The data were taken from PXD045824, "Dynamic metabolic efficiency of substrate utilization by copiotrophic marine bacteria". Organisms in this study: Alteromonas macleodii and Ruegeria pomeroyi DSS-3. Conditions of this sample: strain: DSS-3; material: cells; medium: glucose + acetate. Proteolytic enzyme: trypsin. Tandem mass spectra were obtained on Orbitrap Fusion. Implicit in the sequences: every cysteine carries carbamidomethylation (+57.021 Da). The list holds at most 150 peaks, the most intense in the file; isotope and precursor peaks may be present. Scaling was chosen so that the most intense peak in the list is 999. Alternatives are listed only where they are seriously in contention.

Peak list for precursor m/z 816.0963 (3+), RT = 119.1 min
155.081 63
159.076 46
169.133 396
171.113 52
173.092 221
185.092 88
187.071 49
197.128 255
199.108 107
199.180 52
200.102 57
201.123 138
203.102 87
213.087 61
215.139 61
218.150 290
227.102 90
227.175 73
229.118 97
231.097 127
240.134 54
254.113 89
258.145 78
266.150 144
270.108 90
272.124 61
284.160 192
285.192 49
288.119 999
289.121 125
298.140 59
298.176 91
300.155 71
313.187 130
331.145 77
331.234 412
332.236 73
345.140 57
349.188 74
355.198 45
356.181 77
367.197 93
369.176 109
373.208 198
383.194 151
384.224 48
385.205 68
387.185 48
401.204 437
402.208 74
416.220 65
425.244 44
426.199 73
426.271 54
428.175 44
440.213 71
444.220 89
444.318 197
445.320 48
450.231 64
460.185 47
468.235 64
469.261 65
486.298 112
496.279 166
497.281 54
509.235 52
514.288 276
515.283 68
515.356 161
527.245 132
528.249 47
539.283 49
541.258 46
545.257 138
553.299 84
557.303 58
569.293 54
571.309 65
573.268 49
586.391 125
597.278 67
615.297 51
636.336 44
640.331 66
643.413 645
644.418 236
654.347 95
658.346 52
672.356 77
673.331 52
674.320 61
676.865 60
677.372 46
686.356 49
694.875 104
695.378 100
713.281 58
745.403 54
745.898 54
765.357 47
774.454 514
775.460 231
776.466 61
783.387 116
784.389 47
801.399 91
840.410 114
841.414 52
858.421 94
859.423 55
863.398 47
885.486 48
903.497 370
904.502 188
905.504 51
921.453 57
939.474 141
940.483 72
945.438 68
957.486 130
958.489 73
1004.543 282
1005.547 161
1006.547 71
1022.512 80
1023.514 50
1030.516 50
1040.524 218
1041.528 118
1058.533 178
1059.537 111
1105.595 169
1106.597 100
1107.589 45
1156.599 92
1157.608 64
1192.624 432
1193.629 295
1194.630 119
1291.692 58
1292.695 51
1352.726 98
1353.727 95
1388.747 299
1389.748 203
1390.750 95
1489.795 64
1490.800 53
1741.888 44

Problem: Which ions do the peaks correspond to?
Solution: 155.081 is b2-H2O, 159.076 is int(GT), 169.133 is int(PV-CO), 171.113 is int(LG), 173.092 is b2, 185.092 is int(TT-H2O), 187.071 is int(AD), 197.128 is int(PV), 199.108 is int(TP), 199.180 is int(LL-CO), 200.102 is int(GAA), 201.123 is y2-NH3, 203.102 is int(TT), 213.087 is int(TE-H2O), 218.150 is y2, 227.175 is int(LL), 229.118 is int(DL), 231.097 is int(TE), 240.134 is int(GVT-H2O), 258.145 is int(GVT), 266.150 is int(PVS-H2O), 270.108 is b3-H2O, 284.160 is int(PVS), 288.119 is b3, 289.121 is b3 13C, 298.176 is int(VTP), 300.155 is int(ADL), 313.187 is int(GAAI), 331.145 is int(MGAA), 331.234 is y3, 332.236 is y3 13C, 345.140 is int(GTEG), 355.198 is int(GVTP), 373.208 is a4, 383.194 is b4-H2O, 387.185 is int(TEGV), 401.204 is b4, 402.208 is b4 13C, 444.318 is y4, 445.320 is y4 13C, 496.279 is b5-H2O, 497.281 is b5-H2O 13C, 514.288 is b5, 515.356 is y5, 553.299 is y11^2, 571.309 is b6, 586.391 is y6, 615.297 is int(PVSTTE), 643.413 is y7, 644.418 is y7 13C, 654.347 is b7-H2O, 672.356 is b7, 686.356 is y14-NH3^2, 694.875 is y14^2, 695.378 is y14^2 13C, 745.403 is y15^2, 745.898 is y15^2 13C, 774.454 is y8, 775.460 is y8 13C, 776.466 is y8 13C2, 783.387 is b8-H2O, 784.389 is b8-H2O 13C, 801.399 is b8, 840.410 is b9-H2O, 841.414 is b9-H2O 13C, 858.421 is b9, 859.423 is b9 13C, 885.486 is y9-H2O, 903.497 is y9, 904.502 is y9 13C, 905.504 is y9 13C2, 939.474 is b10-H2O, 940.483 is b10-H2O 13C, 957.486 is b10, 958.489 is b10 13C, 1004.543 is y10, 1005.547 is y10 13C, 1006.547 is y10 13C2, 1040.524 is b11-H2O, 1041.528 is b11-H2O 13C, 1058.533 is b11, 1059.537 is b11 13C, 1105.595 is y11, 1106.597 is y11 13C, 1192.624 is y12, 1193.629 is y12 13C, 1194.630 is y12 13C2, 1291.692 is y13, 1292.695 is y13 13C, 1388.747 is y14, 1389.748 is y14 13C, 1390.750 is y14 13C2, 1489.795 is y15, 1490.800 is y15 13C

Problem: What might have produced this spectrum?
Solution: TADLLGTEGVTPVSTTEMGAAILAK
Certainty: 99%

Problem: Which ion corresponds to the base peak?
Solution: For m/z 288.119, the assignment is b3: the first 3 residues (TAD), charge 1+.

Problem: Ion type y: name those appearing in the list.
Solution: y2, y3, y4, y5, y6, y7, y8, y9, y10, y11, y12, y13, y14 and y15.